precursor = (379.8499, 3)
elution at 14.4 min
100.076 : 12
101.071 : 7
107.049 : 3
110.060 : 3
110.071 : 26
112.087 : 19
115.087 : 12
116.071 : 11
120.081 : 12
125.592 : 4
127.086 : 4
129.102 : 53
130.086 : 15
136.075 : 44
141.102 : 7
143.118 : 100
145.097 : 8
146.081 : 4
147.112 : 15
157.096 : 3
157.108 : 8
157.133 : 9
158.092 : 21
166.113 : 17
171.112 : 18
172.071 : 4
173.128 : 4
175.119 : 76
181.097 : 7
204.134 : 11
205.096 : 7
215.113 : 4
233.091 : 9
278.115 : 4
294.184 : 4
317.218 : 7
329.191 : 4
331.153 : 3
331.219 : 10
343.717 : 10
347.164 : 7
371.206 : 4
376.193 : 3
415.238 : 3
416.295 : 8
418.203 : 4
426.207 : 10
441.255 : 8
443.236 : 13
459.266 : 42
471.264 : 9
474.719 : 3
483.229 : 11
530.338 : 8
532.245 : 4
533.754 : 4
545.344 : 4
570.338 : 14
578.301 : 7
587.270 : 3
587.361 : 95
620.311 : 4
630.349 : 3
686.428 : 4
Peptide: RATNYNAGDR 99%
Molecular formula: C45H72N18O17 | Calculated mass: 1136.5323 Da | Error: -3.9 ppm | Share of listed intensity explained: 24% | Precursor neutral mass: 1136.528 Da | Termini: one end was not made by the enzyme
Fragment ions: 112.09 -> imm(R-NH3); 136.08 -> imm(Y); 157.11 -> y1-H2O; 158.09 -> y1-NH3; 175.12 -> y1; 329.19 -> b3; 347.16 -> y3; 415.24 -> a4; 418.20 -> y4; 426.21 -> b4-NH3; 443.24 -> b4; 532.25 -> y5

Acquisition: Organisms in this study: Mycobacterium tuberculosis and Homo sapiens. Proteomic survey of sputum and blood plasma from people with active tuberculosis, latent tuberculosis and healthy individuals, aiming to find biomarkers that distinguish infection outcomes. The sample: extract: FASP tryptic digest. Proteolysis: trypsin. Mass spectrometer: Q Exactive. Fragmentation method: HCD.